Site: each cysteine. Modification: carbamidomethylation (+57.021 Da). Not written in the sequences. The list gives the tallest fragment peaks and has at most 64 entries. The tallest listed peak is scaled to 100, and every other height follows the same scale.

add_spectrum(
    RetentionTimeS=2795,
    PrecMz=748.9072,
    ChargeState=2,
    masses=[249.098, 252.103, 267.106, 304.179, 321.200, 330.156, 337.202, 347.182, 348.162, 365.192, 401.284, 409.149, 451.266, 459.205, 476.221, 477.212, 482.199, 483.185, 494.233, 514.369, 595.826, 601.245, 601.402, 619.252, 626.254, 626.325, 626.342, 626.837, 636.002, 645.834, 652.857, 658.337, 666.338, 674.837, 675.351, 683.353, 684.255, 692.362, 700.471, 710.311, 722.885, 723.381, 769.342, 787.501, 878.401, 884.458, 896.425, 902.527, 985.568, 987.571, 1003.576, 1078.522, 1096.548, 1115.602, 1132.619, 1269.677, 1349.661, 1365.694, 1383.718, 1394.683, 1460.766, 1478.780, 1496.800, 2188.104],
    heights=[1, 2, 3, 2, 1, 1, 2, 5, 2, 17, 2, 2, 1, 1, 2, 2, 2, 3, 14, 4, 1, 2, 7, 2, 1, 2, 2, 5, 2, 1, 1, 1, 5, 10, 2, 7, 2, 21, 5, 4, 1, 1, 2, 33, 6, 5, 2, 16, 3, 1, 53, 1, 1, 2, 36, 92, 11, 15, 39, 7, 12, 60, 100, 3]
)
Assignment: INHETDSVSLILR - 99%
Modifications: none | Elemental formula: C64H109N19O22 | Cleavages seen: 10 of 12 | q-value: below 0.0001
Ions assigned:
- 1496.80: precursor
- 1269.68: y11
- 1003.58: y9
- 1383.72: y12
- 1132.62: y10
- 787.50: y7
- 692.36: y12^2
- 365.19: b3
- 902.53: y8
- 494.23: b4
- 601.40: y5
- 683.35: y12-18^2
- 878.40: b8-18
- 700.47: y6
- 347.18: b3-18
- 710.31: b6
- 514.37: y4
- 985.57: y9-18
- 267.11: int HE
- 483.19: int HETD
- 1115.60: y10-17
- 626.34: y11-18^2
- 477.21: b4-17
- 401.28: y3
- 348.16: b3-17
- 476.22: b4-18
- 482.20: int NHET
- 1078.52: b10-18
- 249.10: int HE-18

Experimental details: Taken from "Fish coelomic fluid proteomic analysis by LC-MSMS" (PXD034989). The digesting enzyme was trypsin. Spectra from timsTOF Pro.